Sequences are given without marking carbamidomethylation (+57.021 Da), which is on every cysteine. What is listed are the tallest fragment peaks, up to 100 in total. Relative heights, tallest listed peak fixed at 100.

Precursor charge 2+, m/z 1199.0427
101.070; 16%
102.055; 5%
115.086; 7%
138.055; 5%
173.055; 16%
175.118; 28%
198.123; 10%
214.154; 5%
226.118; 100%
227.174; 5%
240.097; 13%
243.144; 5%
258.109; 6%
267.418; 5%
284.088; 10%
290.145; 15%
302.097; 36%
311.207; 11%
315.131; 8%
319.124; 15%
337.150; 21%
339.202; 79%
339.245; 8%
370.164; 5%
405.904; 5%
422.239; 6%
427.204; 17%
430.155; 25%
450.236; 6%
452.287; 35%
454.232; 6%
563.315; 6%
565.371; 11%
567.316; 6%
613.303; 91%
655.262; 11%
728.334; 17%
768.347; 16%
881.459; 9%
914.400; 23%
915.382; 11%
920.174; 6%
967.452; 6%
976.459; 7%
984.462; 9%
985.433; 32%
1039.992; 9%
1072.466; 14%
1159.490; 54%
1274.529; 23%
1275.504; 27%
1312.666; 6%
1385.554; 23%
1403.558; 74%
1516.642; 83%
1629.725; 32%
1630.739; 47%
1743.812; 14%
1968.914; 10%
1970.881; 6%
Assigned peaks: 226.118 = QP internal, 613.303 = y5, 1516.642 = y14, 339.202 = PQI internal, 1403.558 = y13, 1159.490 = y11, 1630.739 = y15 isotope, 302.097 = b3, 452.287 = PQIL internal, 1629.725 = y15, 985.433 = y9, 175.118 = y1, 430.155 = b4, 1274.529 = y12, 914.400 = y8, 1385.554 = y13-18, 427.204 = y3, 728.334 = y6, 768.347 = b7, 173.055 = b2, 101.070 = imm. Q, 290.145 = y2, 1072.466 = y10, 240.097 = EQ-18 internal, 565.371 = PQILL internal, 655.262 = b6, 198.123 = QP-28 internal, 284.088 = b3-18, 1039.992 = y19-17^2+, 984.462 = y18^2+, 315.131 = GEQ internal, 258.109 = EQ internal, 1970.881 = b19, 227.174 = IL internal, 102.055 = imm. E
Hits: {"DGEQPQILLEDSSAGEDSVHDR": "99%"}
PTMs: none
Elemental formula: C97H153N29O42
Calculated monoisotopic mass: 2396.0728 Da
Mass error: -0.8 ppm
Backbone bonds with an ion: 17 of 21
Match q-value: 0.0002
Residues the ladder does not order: D1-G2, P5-Q6, G15-E16, S18-V19

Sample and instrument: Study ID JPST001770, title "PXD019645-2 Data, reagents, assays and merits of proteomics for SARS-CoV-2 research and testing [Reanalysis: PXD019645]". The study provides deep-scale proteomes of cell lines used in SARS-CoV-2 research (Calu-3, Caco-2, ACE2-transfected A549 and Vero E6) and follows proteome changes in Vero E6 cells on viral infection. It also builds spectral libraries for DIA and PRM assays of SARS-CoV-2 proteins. The sample was digested using trypsin. The experiment used Orbitrap Fusion Lumos as its mass spectrometer.